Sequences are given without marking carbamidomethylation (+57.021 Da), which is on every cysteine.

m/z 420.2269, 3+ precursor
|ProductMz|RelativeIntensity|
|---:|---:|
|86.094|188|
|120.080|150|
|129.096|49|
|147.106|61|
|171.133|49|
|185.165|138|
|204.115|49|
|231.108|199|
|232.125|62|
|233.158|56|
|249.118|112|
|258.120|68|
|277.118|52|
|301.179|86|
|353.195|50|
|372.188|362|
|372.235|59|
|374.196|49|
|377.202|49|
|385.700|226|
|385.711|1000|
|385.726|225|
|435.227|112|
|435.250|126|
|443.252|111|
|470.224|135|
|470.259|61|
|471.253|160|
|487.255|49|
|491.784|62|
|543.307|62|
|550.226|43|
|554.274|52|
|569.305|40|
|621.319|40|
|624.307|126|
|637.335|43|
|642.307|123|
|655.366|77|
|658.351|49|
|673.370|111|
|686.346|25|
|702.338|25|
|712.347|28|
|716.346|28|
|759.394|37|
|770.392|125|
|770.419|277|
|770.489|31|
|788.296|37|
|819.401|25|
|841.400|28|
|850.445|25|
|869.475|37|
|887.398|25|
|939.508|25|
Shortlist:
#1 EFLVPSREPGK: 0.90
Modifications: none
Elemental formula: C57H91N15O17
Calculated monoisotopic mass: 1257.6717 Da
Error: -10.2 ppm
Matched intensity: 48%
Protein's organism: Homo sapiens
Neutral mass: 1257.659 Da
Stretches of unproven order: E1-F2, S6-K11
Peak annotations:
86.094 L/I immonium
120.080 F immonium
277.118 b2
372.188 b3-H2O
377.202 y7-NH3²⁺
385.711 y7²⁺
435.250 y8²⁺
471.253 b4-H2O
491.784 y9²⁺
569.305 y5-NH3
624.307 int. PSREPG
673.370 y6
770.419 y7
869.475 y8

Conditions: Origin (species): Homo sapiens. Tryptic digest of 4 µg cell lysate injected directly onto a 2 m, 100 µm i.d. monolithic silica C18 capillary column; 8 h gradient at 500 nL/min; TripleTOF 5600; triplicate measurements. Sample conditions: strain: induced pluripotent stem cell line 606A1, passage 46; material: cell lysate. The protease used was trypsin. The mass spectrometer used for acquisition was TripleTOF 5600.